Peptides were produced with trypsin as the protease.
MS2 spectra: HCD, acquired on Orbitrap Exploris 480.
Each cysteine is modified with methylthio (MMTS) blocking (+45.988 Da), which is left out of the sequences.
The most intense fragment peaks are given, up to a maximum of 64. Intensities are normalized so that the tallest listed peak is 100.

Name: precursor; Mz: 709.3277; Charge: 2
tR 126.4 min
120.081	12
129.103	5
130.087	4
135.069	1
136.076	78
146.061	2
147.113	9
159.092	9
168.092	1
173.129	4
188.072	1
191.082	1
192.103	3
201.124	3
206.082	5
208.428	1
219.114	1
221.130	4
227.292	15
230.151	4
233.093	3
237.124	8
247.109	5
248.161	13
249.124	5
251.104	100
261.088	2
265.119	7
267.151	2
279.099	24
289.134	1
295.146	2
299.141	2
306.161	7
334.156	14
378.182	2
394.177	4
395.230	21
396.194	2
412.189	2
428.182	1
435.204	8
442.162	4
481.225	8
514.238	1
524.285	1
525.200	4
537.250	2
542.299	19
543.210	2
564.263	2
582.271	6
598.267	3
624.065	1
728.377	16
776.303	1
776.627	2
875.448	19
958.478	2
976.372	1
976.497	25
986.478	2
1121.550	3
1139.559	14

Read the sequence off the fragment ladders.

Precursor (2+) at m/z 709.3277: neutral mass 1416.641 Da.

Series: y; read from: C-terminus; start: water plus a proton (19.018):
y1 147.113: +128.095 = K
y2 248.161: +101.048 = T
y3 395.230: +147.069 = F
y4 542.299: +147.069 = F
y5 728.377: +186.078 = W
y6 875.448: +147.071 = F
y7 976.497: +101.049 = T
y8 1139.559: +163.062 = Y
From the last y ion to the intact peptide (MH+): 278.09 = maybe D + Y, or F + M, or M + M(+15.99); order not shown

b series, read from the N-terminus, beginning at a proton (1.007):
b2 279.099: +278.092 = maybe D + Y, or F + M, or M + M(+15.99); order not shown
b3 442.162: +163.063 = Y
b4 543.210: +101.048 = T

Sequence with mass gaps: <278.092>YTFWFFTK.

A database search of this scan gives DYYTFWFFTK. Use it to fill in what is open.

278.092 = DY (calculated 278.090)
Total: 1416.639 Da calculated, 1416.641 Da from the precursor.

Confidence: almost certain
Assignments: 120.081 imm(F), 129.103 y1-H2O, 130.087 y1-NH3, 136.076 imm(Y), 147.113 y1, 159.092 imm(W), 221.130 internal-TF-CO, 230.151 y2-H2O, 237.124 internal-YT-CO, 247.109 internal-YT-H2O, 248.161 y2, 249.124 internal-TF, 251.104 a2, 261.088 b2-H2O, 265.119 internal-YT, 267.151 internal-FF-CO, 279.099 b2, 295.146 internal-FF, 306.161 internal-FW-CO, 334.156 internal-FW, 378.182 internal-FFT-H2O, 394.177 internal-YTF-H2O, 395.230 y3, 396.194 internal-FFT, 412.189 internal-YTF, 428.182 internal-YYT, 435.204 internal-TFW, 442.162 b3, 481.225 internal-FWF, 524.285 y4-H2O, 525.200 b4-H2O, 542.299 y4, 543.210 b4, 582.271 internal-TFWF, 598.267 internal-YTFW, 728.377 y5, 875.448 y6, 958.478 y7-H2O, 976.497 y7, 1121.550 y8-H2O, 1139.559 y8